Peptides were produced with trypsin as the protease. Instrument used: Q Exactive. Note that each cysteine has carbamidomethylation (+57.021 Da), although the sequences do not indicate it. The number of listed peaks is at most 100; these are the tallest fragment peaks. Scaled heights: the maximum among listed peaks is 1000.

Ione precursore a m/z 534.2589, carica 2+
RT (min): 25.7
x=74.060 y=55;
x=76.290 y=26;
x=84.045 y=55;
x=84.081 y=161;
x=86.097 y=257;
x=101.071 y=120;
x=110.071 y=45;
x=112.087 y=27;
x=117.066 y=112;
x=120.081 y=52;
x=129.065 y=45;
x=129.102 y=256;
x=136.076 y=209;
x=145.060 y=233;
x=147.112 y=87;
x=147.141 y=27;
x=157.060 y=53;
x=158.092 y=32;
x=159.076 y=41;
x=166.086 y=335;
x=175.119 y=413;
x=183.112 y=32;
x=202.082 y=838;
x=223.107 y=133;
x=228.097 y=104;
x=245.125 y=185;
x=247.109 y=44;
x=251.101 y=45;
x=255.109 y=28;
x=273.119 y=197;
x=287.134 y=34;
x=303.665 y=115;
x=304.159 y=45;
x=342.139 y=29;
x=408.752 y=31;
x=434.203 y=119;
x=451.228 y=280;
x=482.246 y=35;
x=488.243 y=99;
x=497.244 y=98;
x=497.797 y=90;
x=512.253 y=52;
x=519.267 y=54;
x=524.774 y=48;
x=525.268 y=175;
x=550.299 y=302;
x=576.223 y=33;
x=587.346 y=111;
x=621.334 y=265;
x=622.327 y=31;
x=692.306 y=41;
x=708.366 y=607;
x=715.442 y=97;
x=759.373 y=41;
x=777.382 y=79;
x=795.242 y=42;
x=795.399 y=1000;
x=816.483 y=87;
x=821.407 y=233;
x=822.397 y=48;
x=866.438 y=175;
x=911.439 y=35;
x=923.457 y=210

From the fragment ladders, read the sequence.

Precursor m/z = 534.2589, charge = 2+, neutral mass = 1066.503 Da.

Starting from water plus a proton (19.018), the y series reads from the C-terminus:
y1 175.119: +156.101 = R
y2 304.159: +129.040 = E
y3 451.228: +147.069 = F
y4 550.299: +99.071 = V
y5 621.334: +71.035 = A
y6 708.366: +87.032 = S
y7 795.399: +87.033 = S
y8 866.438: +71.039 = A
y9 923.457: +57.019 = G
Last y ion to MH+: 144.05 = a gap, perhaps G + S

b ions: N-terminus first, starting mass one proton (1.007):
b2 145.060: +144.053 = a gap, perhaps G + S
b3 202.082: +57.022 = G
b4 273.119: +71.037 = A

Putting the steps together: {144.053}GASSAVFER. This is not a full sequence.

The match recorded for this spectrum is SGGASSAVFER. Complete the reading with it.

The gap of 144.053 is SG, calculated 144.053.
The whole peptide comes to 1066.504 Da, against 1066.503 measured.

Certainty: 99%
Peak identities: 175.12 -> y1, 304.16 -> y2, 451.23 -> y3, 550.30 -> y4, 621.33 -> y5, 708.37 -> y6, 795.40 -> y7, 866.44 -> y8, 923.46 -> y9, 145.06 -> b2, 202.08 -> b3, 273.12 -> b4, 158.09 -> y1-NH3, 287.13 -> y2-NH3, 434.20 -> y3-NH3, 777.38 -> y7-H2O, 255.11 -> b4-H2O, 342.14 -> b5-H2O, 117.07 -> a2, 245.13 -> a4, 101.07 -> int. GA-CO, 129.07 -> int. GA, 159.08 -> int. AS, 84.05 -> imm. E-H2O, 112.09 -> imm. R-NH3, 120.08 -> imm. F